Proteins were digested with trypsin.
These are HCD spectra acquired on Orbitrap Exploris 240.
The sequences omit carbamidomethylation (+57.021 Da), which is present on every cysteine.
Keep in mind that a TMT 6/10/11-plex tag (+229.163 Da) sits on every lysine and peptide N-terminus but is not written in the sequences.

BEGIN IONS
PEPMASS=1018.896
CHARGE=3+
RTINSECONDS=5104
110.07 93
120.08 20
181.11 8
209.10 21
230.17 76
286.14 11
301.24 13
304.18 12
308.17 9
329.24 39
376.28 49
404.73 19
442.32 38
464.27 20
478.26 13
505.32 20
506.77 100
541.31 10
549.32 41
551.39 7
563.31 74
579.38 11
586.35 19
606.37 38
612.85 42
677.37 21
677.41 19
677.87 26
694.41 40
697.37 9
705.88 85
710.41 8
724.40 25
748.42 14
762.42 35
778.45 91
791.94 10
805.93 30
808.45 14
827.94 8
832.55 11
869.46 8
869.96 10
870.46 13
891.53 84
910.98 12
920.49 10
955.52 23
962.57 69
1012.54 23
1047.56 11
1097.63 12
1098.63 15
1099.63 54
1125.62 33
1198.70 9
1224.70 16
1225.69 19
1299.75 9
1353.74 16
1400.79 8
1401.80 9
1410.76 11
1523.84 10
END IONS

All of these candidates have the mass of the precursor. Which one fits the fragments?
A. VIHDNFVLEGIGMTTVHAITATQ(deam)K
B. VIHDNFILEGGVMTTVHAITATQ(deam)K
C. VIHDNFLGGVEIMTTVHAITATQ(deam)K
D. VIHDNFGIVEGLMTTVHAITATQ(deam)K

D (VIHDNFGIVEGLMTTVHAITATQ(deam)K).

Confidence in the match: 99%
Annotation:
ion	m/z
imm(H)	110.07
imm(F)	120.08
HA-CO internal	181.11
HA internal	209.10
cleaved tag	230.17
VEG internal	286.14
a1	301.24
VHA internal	308.17
b1	329.24
y1	376.28
b5++	404.73
b2	442.32
b6++	478.26
y2	505.32
b7++	506.77
y8-H2O++	541.31
a3	551.39
b8++	563.31
b3	579.38
y3	606.37
b9++	612.85
b10++	677.37
y4	677.41
b10++ 13C	677.87
b4	694.41
b11-NH3++	697.37
b11++	705.88
b12++	762.42
y5	778.45
b5	808.45
b13++	827.94
b14-H2O++	869.46
b14-NH3++	869.96
b14-NH3++ 13C	870.46
y6	891.53
b6	955.52
y7	962.57
b7	1012.54
a8	1097.63
a8 13C	1098.63
y8	1099.63
b8	1125.62
y9	1198.70
b9	1224.70
y10	1299.75
b10	1353.74
y11	1400.79
y11 13C	1401.80
b11	1410.76
b12	1523.84